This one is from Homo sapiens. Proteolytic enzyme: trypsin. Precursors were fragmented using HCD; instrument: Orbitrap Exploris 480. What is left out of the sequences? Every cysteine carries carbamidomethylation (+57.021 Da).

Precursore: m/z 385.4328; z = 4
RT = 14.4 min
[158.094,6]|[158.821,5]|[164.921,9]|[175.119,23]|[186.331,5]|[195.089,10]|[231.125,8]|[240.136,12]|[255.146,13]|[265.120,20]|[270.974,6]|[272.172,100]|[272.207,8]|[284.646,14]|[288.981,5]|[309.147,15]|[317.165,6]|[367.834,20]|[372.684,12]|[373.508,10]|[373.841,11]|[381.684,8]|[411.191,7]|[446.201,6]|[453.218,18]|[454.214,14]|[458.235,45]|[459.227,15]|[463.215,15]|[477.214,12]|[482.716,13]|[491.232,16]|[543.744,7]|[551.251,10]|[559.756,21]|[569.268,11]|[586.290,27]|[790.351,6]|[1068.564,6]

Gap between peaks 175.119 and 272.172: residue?
The two peaks differ by 97.053; this matches proline (P), residue mass 97.053.

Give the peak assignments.
175.12,y1
272.17,y2
458.24,y4
586.29,y5
491.23,y9^2
559.76,y10^2
373.51,y10^3
459.23,y12^3
477.21,b8^2
158.09,y1-17
255.15,y2-17
569.27,y5-17
284.65,y5-18^2
482.72,y9-17^2
551.25,y10-17^2
265.12,a2
195.09,internal HG
373.84,y10^3+i

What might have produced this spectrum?
- YEKHGNSHQGEPR: 99%

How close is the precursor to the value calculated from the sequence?
The calculated m/z is 385.4328, so the error is -0.1 ppm.

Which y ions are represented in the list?
y1, y2, y4, y5, y9, y10 and y12.

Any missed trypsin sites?
It contains 1, located after K3.